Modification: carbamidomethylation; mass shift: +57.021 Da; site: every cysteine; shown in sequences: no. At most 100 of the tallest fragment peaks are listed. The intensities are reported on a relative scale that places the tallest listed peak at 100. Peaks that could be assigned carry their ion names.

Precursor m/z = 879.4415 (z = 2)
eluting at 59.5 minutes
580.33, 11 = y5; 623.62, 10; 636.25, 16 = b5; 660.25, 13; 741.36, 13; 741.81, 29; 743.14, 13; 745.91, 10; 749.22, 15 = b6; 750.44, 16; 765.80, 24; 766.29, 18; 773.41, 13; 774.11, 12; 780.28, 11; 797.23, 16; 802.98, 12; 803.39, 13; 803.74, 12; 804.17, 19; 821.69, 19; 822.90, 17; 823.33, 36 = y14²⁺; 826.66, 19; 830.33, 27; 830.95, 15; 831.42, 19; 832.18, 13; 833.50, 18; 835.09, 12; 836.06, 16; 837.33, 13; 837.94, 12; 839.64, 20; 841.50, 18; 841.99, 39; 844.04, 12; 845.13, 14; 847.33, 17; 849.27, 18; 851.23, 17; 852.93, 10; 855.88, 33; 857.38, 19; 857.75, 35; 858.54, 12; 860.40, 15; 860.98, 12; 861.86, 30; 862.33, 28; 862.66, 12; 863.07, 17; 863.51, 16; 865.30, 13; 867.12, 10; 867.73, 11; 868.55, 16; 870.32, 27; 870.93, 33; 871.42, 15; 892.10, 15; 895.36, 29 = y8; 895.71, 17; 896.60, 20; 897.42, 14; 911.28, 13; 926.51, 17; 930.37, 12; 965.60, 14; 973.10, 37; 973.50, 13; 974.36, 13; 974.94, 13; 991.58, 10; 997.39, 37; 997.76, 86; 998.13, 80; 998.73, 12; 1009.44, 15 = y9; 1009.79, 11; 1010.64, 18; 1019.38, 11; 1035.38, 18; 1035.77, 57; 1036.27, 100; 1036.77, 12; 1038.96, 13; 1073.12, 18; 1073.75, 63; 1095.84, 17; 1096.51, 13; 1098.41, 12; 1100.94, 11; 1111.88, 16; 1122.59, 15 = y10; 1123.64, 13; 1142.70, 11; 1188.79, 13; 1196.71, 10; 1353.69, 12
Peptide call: IYEDDINPFAAFSKK, probability 90%
Calculated mass: 1756.8672 Da
Precursor error: +0.7 ppm
Share of listed intensity explained: 7%
Bond coverage: 5 of 14
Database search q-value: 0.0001
Neutral mass: 1756.868 Da
Residues the ladder does not order: Y2-D5, P8-A10, A11-K15

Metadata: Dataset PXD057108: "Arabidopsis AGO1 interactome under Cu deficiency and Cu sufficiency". The analysed material came from Arabidopsis thaliana. The study searches for proteins interacting with ARGONAUTE 1 (AGO1) in Arabidopsis seedlings grown under copper deficiency or copper sufficiency. Twin-Strep-tagged AGO1 complexes from independent transgenic lines were affinity purified and identified by tandem MS, with a TST-GFP line as a control for nonspecific binding. Sample conditions: strain: Col-0; material: seedlings; time: 12 days growth; extract: Strep-Tactin affinity purification of TST-AGO1 complexes. The proteins had been digested by trypsin. Precursors were fragmented using CID; instrument: Orbitrap Fusion. Fragment tolerance: 0.5 m/z.